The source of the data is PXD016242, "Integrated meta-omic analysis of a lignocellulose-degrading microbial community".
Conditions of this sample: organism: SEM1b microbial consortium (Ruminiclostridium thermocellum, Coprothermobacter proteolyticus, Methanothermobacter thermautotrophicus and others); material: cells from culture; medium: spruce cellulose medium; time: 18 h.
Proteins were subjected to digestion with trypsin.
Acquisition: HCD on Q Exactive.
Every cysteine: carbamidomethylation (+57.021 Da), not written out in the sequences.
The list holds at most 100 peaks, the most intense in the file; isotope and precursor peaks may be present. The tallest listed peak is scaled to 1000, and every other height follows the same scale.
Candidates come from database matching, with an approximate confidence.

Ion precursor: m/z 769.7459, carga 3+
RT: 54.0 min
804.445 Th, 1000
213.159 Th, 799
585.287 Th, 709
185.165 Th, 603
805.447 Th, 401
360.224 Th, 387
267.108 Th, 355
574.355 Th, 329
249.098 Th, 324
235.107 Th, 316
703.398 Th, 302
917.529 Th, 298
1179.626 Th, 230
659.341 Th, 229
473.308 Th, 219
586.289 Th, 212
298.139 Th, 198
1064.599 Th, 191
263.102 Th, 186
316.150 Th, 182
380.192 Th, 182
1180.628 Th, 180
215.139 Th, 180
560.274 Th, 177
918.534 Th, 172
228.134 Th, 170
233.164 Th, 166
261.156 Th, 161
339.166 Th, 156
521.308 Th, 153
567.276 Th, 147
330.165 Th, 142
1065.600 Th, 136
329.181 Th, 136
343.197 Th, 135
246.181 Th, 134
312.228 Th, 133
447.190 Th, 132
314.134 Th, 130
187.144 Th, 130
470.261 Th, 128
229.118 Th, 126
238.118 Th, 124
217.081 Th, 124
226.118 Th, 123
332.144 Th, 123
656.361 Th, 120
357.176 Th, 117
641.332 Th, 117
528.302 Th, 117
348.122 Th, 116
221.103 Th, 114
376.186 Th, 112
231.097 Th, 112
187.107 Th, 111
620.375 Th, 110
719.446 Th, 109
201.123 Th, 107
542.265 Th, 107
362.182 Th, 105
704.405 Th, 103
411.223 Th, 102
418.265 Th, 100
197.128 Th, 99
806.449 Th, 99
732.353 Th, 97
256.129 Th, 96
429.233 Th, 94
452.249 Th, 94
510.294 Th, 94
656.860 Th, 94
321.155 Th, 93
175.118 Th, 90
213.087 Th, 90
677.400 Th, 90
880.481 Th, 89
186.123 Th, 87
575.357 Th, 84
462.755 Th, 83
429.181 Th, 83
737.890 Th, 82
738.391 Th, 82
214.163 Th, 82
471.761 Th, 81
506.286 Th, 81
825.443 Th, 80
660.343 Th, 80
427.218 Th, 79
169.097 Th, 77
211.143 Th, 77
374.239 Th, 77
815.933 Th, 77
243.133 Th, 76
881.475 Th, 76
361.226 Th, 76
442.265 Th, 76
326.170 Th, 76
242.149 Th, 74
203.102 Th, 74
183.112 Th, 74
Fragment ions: 246.181 is y(2) +VK, 360.224 is y(3) +N, 473.308 is y(4) +I, 574.355 is y(5) +T, 703.398 is y(6) +E, 804.445 is y(7) +T, 917.529 is y(8) +I, 1064.599 is y(9) +F, 1179.626 is y(10) +D, 213.159 is b(2) +VL, 312.228 is b(3) +V, 528.302 is b(5) +SE, 659.341 is b(6) +M, 343.197 is y(3)-NH3, 815.933 is y(15)-H2O++, 510.294 is b(5)-H2O, 641.332 is b(6)-H2O, 185.165 is a(2), 238.118 is int(PGT-H2O), 256.129 is int(PGT), 298.139 is int(VSE-H2O), 314.134 is int(TET-H2O), 316.150 is int(VSE), 329.181 is int(TIN), 330.165 is int(TLD), 332.144 is int(TET), 348.122 is int(SEM), 357.176 is int(PGTT), 376.186 is int(LDF), 429.233 is int(LVSE), 447.190 is int(VSEM), 470.261 is int(PGTTL), 585.287 is int(PGTTLD), 214.163 is b(2) 13C, 361.226 is y(3) 13C, 575.357 is y(5) 13C, 586.289 is int(PGTTLD) 13C, 660.343 is b(6) 13C, 704.405 is y(6) 13C, 805.447 is y(7) 13C, 806.449 is y(7) 13C2, 918.534 is y(8) 13C, 1065.600 is y(9) 13C, 1180.628 is y(10) 13C
Sequence: VLVSEMPGTTLDFITETINVK
Confidence in the match: 0.99
Modifications: none
Precursor error: +3.4 ppm
Matched intensity: 59%
Bond coverage: 13 of 20
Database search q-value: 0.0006
From protein: GTPase Der (engA, B5Y8P8)
Residues: 198-218
Protein's organism: Coprothermobacter proteolyticus
Precursor neutral mass: 2306.216 Da
Order taken from the database: V1-L2, S4-E5, P7-L11, V20-K21